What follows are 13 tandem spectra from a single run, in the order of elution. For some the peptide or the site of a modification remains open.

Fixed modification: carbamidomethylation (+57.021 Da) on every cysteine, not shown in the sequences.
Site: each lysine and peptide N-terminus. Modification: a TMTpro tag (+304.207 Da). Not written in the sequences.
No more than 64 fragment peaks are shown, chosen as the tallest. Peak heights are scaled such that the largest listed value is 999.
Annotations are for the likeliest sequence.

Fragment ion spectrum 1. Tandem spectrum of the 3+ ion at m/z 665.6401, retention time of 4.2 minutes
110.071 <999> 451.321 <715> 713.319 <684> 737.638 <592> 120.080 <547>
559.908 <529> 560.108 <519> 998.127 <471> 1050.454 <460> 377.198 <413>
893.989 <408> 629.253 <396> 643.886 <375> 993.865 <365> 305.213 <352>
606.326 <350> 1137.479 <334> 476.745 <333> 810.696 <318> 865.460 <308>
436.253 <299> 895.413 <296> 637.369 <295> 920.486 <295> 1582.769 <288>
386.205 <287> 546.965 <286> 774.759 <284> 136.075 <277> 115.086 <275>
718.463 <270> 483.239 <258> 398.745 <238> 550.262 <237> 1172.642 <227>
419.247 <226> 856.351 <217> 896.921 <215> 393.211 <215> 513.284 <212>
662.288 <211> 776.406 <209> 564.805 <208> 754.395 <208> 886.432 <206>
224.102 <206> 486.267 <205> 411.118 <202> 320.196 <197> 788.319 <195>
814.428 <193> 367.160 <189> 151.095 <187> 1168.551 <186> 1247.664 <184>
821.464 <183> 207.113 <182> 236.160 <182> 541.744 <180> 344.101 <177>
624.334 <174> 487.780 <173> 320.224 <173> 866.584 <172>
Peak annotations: y7 = 713.319 | y10 +SSY = 1050.454 | y11 +S = 1137.479 | b3 +SMT = 624.334 | b3-H2O = 606.326 | imm. F = 120.080 | imm. Y = 136.075 | intact tag = 305.213
Peptide call: SMTFSSSSYSSSGYGR, probability 80%; else other, probability 20%
Neutral mass: 1993.898 Da

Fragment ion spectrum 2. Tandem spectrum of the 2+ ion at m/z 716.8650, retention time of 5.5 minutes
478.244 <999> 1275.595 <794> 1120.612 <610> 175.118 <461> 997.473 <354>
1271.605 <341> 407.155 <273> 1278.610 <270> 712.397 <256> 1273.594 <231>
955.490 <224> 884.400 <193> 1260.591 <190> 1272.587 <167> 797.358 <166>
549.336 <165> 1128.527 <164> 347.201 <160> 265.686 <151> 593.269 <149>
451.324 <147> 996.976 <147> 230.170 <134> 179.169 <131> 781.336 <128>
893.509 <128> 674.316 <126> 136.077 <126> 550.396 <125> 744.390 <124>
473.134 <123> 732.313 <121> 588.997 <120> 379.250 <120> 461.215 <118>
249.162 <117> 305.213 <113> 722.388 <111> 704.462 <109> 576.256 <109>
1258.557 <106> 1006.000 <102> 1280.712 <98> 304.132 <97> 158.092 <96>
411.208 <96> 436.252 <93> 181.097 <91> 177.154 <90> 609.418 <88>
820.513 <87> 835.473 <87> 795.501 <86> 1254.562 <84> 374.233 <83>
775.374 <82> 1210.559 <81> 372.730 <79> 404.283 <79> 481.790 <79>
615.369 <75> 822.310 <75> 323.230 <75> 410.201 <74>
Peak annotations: y1 +R = 175.118 | y3 +TA = 347.201 | y4 +M = 478.244 | y5 +D = 593.269 | y7 +YQ = 884.400 | y8 +L = 997.473 | b1 +M = 436.252 | b2 +L = 549.336 | b3 +Y = 712.397 | b5 +QD = 955.490 | y1-NH3 = 158.092 | y4-NH3 = 461.215 | MTA internal = 304.132 | YQD internal = 407.155 | imm. Y = 136.077 | intact tag = 305.213
Peptide call: MLYQDMTAR, probability 99%
Mods: only the fixed ones; Chemical formula: C55[13C]7H102N14[15N]2O18S2; Monoisotopic mass: 1431.7175 Da; Explained intensity: 36%; Bonds covered: 7 of 8; Source protein: von Willebrand factor A domain-containing protein 8 (VWA8, A3KMH1); Position in protein: 472-480; Neutral mass: 1431.715 Da

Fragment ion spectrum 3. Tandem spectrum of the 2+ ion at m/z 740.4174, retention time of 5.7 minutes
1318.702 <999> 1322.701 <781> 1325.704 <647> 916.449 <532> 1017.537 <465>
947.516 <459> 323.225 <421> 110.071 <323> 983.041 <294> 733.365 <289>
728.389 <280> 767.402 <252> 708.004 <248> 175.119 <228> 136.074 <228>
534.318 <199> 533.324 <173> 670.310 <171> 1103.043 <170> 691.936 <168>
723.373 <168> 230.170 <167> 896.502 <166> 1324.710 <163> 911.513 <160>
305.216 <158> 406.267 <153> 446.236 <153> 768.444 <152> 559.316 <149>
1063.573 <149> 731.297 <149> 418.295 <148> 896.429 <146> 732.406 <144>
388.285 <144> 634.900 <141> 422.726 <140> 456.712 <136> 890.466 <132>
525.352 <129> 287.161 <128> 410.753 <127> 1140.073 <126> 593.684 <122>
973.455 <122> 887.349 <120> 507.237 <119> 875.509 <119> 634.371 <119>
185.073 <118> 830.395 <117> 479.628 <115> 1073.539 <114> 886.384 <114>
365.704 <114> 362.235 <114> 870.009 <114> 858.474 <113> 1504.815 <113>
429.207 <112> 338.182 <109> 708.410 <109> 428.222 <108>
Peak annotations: y1 +R = 175.119 | y4 +PSS = 446.236 | y5 +I = 559.316 | y9 = 947.516 | b1 +L = 418.295 | b2 +D = 533.324 | b3 +T = 634.371 | y4-H2O = 428.222 | y4-NH3 = 429.207 | intact tag = 305.216
Peptide call: LDTVTSIPSSR, probability 80%; else other, probability 20%
Neutral mass: 1478.820 Da

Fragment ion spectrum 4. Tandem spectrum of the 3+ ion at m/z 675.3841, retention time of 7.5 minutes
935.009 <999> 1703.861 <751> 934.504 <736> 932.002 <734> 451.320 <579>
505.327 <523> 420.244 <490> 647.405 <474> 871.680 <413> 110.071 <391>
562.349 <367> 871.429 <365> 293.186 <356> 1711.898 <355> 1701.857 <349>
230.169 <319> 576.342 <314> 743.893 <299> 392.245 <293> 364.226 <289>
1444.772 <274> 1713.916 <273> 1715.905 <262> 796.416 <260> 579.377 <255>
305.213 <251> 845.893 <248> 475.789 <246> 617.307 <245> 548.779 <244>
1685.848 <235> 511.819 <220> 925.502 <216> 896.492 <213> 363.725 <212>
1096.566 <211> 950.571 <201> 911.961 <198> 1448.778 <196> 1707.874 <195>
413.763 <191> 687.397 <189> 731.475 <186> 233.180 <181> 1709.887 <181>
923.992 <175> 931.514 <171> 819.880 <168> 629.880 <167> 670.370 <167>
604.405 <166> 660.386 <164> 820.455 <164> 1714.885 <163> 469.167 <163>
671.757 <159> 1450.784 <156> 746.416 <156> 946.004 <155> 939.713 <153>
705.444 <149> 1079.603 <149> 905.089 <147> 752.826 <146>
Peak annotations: y1 +K = 451.320 | y2 +Q = 579.377 | y6 = 1079.603 | y10++ = 746.416 | b1 +D = 420.244 | b7 = 1096.566 | b8++ +H = 617.307 | y2-NH3 = 562.349 | a1 = 392.245 | a2 = 505.327 | imm. H = 110.071 | intact tag = 305.213
Peptide call: DLQANVEHLVQK and a sodium ion in place of a proton (+21.982 Da), position not fixed by the fragments, probability 90%
Source protein: ATP-dependent 6-phosphofructokinase, muscle type (PFKM, P08237); Position in protein: 604-615; Neutral mass: 2023.130 Da

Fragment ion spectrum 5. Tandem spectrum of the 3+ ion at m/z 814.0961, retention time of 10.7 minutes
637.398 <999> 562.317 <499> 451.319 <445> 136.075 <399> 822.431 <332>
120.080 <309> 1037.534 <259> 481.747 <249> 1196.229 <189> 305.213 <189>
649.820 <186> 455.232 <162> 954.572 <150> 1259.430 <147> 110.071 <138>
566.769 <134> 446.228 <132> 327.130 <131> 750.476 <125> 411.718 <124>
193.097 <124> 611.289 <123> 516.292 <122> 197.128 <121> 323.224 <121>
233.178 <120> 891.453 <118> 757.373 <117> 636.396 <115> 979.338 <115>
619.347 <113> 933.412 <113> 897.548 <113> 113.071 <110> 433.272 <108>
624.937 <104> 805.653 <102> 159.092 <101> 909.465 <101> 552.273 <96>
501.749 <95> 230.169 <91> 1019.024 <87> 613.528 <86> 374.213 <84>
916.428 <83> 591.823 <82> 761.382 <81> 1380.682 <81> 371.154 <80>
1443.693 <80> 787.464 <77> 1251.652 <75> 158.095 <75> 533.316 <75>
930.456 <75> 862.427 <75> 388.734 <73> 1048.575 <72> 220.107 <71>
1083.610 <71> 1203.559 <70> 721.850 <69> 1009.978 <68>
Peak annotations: y1 +K = 451.319 | y2 +W = 637.398 | y3 +L = 750.476 | y4 +F = 897.548 | y5 +G = 954.572 | y6 +E = 1083.610 | b1 +Q = 433.272 | b2 +E = 562.317 | b4 +PY = 822.431 | b5 +S = 909.465 | b7 +AG = 1037.534 | y6-H2O++ = 533.316 | b5-H2O = 891.453 | imm. F = 120.080 | imm. Y = 136.075 | imm. W = 159.092 | intact tag = 305.213
Peptide call: QEPYSAGYREGFLWK with an M+1 precursor, probability 90%
Mods: only the fixed ones; Chemical formula: C102[13C]14H169N23[15N]4O30; Monoisotopic mass: 2438.2880 Da; Explained intensity: 47%; Bonds covered: 11 of 14; Source protein: Arf-GAP with dual PH domain-containing protein 1 (ADAP1, O75689); Position in protein: 124-138; Neutral mass: 2439.266 Da (M+1 peak)

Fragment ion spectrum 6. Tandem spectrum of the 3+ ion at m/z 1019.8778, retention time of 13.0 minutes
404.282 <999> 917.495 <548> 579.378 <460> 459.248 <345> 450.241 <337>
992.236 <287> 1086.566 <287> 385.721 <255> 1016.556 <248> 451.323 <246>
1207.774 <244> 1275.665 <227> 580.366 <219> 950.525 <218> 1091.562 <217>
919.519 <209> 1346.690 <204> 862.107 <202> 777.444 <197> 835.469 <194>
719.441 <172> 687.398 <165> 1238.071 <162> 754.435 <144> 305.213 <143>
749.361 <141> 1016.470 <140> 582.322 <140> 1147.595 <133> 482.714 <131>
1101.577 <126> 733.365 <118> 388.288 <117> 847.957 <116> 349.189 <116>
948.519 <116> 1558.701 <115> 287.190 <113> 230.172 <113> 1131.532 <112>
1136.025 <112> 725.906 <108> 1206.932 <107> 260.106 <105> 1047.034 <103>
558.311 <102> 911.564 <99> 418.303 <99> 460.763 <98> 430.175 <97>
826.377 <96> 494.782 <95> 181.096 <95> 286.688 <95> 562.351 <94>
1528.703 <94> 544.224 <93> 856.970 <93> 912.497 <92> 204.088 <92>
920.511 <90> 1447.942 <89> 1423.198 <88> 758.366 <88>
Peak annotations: y1 +K = 451.323 | y2 +Q[Deamidated] = 580.366 | b1 +V = 404.282 | b4 +PAD = 687.398 | b6 +TE = 917.495 | b7 +V = 1016.556 | b9 +VC = 1275.665 | b10 +A = 1346.690 | y2-H2O = 562.351 | y3-NH3 = 719.441 | y12-NH3++ = 847.957 | intact tag = 305.213
Peptide call: VPADTEVVCAPPTAYIDFARQ[Deamidated]K, probability 80%; else VPADTEVVCAPPTAYIDFARQK with an M+1 precursor, probability 5%
A deamidated peptide is hard to tell from a heavier isotope of the unmodified one.
Source protein: Triosephosphate isomerase (TPI1, P60174); Position in protein: 34-55; Neutral mass: 3056.612 Da

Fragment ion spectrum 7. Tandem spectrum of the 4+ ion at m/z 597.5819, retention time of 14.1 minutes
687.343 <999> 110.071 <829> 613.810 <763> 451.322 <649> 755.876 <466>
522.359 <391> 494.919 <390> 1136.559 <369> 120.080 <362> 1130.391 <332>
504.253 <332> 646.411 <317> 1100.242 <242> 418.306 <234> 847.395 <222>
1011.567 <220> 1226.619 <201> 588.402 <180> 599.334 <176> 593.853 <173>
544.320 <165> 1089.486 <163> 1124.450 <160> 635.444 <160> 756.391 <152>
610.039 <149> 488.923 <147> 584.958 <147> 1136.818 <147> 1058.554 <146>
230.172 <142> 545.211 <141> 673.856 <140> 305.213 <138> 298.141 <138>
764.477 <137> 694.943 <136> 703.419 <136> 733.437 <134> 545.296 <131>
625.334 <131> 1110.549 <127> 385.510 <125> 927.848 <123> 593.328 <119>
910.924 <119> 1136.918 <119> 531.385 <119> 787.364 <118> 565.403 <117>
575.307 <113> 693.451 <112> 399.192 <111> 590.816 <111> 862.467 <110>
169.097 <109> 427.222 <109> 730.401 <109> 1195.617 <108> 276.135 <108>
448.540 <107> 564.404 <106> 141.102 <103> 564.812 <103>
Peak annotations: y1 +K = 451.322 | y2 +A = 522.359 | y3 +I = 635.444 | y4 +E = 764.477 | b1 +L = 418.306 | b2 +L = 531.385 | b3 +D = 646.411 | b4 +S = 733.437 | b8 = 1226.619 | b10++ +FH = 755.876 | y12-H2O++ = 862.467 | prec-NH3++++ = 593.328 | imm. H = 110.071 | imm. F = 120.080 | intact tag = 305.213
Peptide call: LLDSVEQDFHLEIAK and a sodium ion in place of a proton (+21.982 Da), position not fixed by the fragments, probability 90%
Source protein: Twinfilin-2 (TWF2, Q6IBS0); Position in protein: 279-293; Neutral mass: 2386.298 Da

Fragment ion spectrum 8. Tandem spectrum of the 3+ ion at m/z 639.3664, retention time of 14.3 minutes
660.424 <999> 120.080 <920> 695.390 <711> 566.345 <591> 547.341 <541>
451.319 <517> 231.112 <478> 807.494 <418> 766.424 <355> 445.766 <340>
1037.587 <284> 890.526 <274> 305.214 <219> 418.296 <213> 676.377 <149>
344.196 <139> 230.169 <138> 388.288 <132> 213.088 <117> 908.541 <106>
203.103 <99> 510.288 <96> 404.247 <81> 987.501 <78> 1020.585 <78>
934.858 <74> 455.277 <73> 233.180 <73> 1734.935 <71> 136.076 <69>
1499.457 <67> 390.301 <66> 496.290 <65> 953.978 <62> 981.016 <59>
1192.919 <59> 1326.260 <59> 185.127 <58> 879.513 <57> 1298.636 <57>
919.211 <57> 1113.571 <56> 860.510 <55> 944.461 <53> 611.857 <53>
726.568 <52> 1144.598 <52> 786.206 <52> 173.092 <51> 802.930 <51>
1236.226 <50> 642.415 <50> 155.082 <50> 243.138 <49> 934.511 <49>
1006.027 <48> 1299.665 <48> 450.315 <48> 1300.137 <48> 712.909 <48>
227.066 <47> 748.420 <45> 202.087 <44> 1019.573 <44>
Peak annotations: y1 +K = 451.319 | y2 +D = 566.345 | y3 +E = 695.390 | y4 +A = 766.424 | y5 +L = 879.513 | b1 +L = 418.296 | b2 +E = 547.341 | b3 +L = 660.424 | b4 +F = 807.494 | b5 +T = 908.541 | b6 +E = 1037.587 | y4-H2O = 748.420 | y9-H2O++ = 676.377 | b3-H2O = 642.415 | b5-H2O = 890.526 | b6-H2O = 1019.573 | a1 = 390.301 | LA internal = 185.127 | imm. F = 120.080 | intact tag = 305.214
Peptide call: LELFTELAEDK, probability 99%
Mods: only the fixed ones; Chemical formula: C75[13C]14H144N14[15N]4O27; Monoisotopic mass: 1915.0799 Da; Explained intensity: 65%; Bonds covered: 10 of 10; Source protein: Heat shock protein HSP 90-alpha (HSP90AA1, P07900); Position in protein: 421-431; Neutral mass: 1915.077 Da

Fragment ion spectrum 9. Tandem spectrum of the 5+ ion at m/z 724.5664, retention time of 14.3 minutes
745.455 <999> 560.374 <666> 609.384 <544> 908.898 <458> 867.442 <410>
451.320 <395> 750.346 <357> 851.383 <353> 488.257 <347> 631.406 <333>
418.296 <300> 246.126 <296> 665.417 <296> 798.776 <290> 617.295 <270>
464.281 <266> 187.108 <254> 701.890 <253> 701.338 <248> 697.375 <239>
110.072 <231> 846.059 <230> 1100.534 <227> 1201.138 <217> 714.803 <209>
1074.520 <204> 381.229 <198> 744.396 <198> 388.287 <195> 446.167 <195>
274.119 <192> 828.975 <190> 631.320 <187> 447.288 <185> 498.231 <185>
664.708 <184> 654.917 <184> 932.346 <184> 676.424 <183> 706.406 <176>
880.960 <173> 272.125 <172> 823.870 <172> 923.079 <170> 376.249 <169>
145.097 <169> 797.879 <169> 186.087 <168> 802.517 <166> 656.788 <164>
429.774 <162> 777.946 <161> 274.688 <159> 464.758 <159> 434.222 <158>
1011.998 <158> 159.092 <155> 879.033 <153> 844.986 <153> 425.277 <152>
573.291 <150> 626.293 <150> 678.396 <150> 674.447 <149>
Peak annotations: y4 = 488.257 | y5 +E = 617.295 | y7 +HL = 867.442 | y7++ = 434.222 | y12++ = 701.338 | y15++ +GEN = 851.383 | y16++ +D = 908.898 | b1 +A = 376.249 | b2 +A = 447.288 | b3 +L = 560.374 | b4 +A = 631.406 | b5 +N = 745.455 | GDV internal = 272.125 | CIGD internal = 446.167 | imm. H = 110.072
Peptide call: AALANLCIGDVITAIDGENTSNMTHLEAQNR with an M+2 precursor, probability 90%
Mods: only the fixed ones; Chemical formula: C144[13C]7H251N43[15N]2O53S2; Monoisotopic mass: 3615.7946 Da; Explained intensity: 34%; Bonds covered: 11 of 30; Source protein: PDZ and LIM domain protein 1 (PDLIM1, O00151); Position in protein: 39-69; Neutral mass: 3617.796 Da (M+2 peak)

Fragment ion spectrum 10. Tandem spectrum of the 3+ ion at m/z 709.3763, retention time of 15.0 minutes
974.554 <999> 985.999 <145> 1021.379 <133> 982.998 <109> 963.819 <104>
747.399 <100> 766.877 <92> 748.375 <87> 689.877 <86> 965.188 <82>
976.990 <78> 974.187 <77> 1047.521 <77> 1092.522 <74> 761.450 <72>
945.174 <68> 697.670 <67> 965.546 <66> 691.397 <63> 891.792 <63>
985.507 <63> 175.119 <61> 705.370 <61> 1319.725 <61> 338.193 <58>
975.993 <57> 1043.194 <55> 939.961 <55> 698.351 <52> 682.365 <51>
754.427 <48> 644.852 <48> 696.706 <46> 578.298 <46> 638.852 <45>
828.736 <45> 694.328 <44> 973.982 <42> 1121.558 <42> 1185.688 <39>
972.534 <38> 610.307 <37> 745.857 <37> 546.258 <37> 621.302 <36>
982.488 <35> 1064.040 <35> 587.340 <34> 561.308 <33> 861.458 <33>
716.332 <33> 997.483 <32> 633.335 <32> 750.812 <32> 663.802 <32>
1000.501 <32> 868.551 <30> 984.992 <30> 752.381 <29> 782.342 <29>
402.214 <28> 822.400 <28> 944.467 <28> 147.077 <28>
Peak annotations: no ion series assigned
Peptide call: none found
Neutral mass: 2125.107 Da

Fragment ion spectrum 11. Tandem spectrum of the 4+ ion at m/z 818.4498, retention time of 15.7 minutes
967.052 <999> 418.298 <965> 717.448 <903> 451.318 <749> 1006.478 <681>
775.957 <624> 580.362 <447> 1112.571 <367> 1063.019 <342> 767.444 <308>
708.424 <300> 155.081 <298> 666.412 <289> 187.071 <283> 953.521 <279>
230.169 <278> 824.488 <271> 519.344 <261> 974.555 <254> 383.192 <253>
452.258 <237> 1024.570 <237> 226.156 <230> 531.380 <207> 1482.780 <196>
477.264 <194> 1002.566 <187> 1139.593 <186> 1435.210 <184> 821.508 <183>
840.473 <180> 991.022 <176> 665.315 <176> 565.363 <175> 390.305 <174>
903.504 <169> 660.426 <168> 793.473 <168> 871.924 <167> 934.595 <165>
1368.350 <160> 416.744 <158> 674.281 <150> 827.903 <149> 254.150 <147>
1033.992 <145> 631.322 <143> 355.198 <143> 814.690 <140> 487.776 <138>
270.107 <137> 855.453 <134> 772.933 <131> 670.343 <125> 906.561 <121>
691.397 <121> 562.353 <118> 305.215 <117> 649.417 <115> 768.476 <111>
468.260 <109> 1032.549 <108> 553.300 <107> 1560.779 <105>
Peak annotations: y1 +K = 451.318 | y2 +E = 580.362 | y3 +Q = 708.424 | y4 +L = 821.508 | y5 +L = 934.595 | y11++ = 775.957 | y12++ +E = 840.473 | y15++ +PGV = 967.052 | y16++ +A = 1002.566 | b1 +I = 418.298 | b2 +T = 519.344 | b3 +F = 666.412 | b5 +TG = 824.488 | b6 +E = 953.521 | b7 +A = 1024.570 | b8 +D = 1139.593 | y2-H2O = 562.353 | y3-NH3 = 691.397 | y7-NH3++ = 565.363 | y11-NH3++ = 767.444 | a1 = 390.305 | PG internal = 155.081 | GE internal = 187.071 | PGV internal = 254.150 | PGVE internal = 383.192 | intact tag = 305.215
Peptide call: ITFTGEADQAPGVEPGDIVLLLQEK + a sodium ion in place of a proton (+21.982 Da) (site open), probability 90%
Source protein: DnaJ homolog subfamily A member 2 (DNAJA2, O60884); Position in protein: 231-255; Neutral mass: 3269.770 Da

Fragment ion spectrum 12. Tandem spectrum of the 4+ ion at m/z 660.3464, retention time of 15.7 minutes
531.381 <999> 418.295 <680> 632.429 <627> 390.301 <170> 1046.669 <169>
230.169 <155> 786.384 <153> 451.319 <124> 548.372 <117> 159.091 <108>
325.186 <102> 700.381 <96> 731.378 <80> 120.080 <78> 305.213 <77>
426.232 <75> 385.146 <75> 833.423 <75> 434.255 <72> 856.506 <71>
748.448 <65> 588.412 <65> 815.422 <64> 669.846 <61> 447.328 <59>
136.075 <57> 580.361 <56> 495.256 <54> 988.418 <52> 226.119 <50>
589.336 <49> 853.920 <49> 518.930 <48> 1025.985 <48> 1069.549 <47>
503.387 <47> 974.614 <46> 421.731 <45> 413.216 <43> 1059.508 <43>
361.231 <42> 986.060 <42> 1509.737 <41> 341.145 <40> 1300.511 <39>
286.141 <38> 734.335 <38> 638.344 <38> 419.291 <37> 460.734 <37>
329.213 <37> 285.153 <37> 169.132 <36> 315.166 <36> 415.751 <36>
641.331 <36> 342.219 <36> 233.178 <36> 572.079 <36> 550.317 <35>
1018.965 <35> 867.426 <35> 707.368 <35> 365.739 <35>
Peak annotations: no ion series assigned
Peptide call: no reliable match
Neutral mass: 2637.356 Da

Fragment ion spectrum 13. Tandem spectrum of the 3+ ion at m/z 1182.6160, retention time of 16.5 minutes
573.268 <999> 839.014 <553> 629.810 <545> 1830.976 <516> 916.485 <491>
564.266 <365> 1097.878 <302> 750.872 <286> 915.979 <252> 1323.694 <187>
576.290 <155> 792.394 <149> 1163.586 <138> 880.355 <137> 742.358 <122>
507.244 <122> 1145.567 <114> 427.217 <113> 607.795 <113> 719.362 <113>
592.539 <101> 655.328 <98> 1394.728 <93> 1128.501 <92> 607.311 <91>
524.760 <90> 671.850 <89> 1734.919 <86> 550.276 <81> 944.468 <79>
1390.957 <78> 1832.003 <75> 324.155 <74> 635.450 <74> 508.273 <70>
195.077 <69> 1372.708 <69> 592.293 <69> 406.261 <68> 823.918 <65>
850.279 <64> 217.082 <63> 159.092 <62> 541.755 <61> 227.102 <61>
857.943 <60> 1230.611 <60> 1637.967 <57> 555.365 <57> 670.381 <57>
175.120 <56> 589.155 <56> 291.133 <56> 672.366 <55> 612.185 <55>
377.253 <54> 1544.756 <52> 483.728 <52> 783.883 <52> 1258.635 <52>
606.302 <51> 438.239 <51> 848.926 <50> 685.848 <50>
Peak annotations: y1 +R = 175.120 | y11 = 1323.694 | y12 +A = 1394.728 | y16 = 1830.976 | y16++ = 915.979 | b2 +HL = 555.365 | b3 +D = 670.381 | b5 +CN = 944.468 | b7++ +SN = 573.268 | b8 +L = 1258.635 | b8++ = 629.810 | b10++ +LE = 750.872 | b12++ +TI = 857.943 | b6-H2O++ = 507.244 | b7-NH3 = 1128.501 | b7-H2O++ = 564.266 | b10-NH3++ = 742.358 | b11-H2O++ = 792.394 | b12-H2O++ = 848.926 | a8 = 1230.611 | ES internal = 217.082 | PE internal = 227.102 | PPE internal = 324.155 | PPELA internal = 508.273 | y16++ isotope = 916.485
Peptide call: HLDCNSNLLETIPPELAGMESLELLYLR with an M+1 precursor, probability 90%
Mods: only the fixed ones; Chemical formula: C150[13C]7H255N37[15N]2O49S2; Monoisotopic mass: 3543.8278 Da; Explained intensity: 57%; Bonds covered: 10 of 27; Source protein: Leucine-rich repeat-containing protein 40 (LRRC40, Q9H9A6); Position in protein: 224-251; Neutral mass: 3544.826 Da (M+1 peak)

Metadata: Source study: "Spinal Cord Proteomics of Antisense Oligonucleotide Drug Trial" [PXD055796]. The sample material stems from Homo sapiens. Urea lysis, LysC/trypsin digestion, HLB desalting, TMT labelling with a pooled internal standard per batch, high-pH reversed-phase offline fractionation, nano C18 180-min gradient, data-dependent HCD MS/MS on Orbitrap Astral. The sample: run type: fraction series; material: spinal cord tissue; extract: high-pH reversed-phase peptide fraction; fraction: 87. Protein cleavage by trypsin. Acquired on Orbitrap Astral with HCD.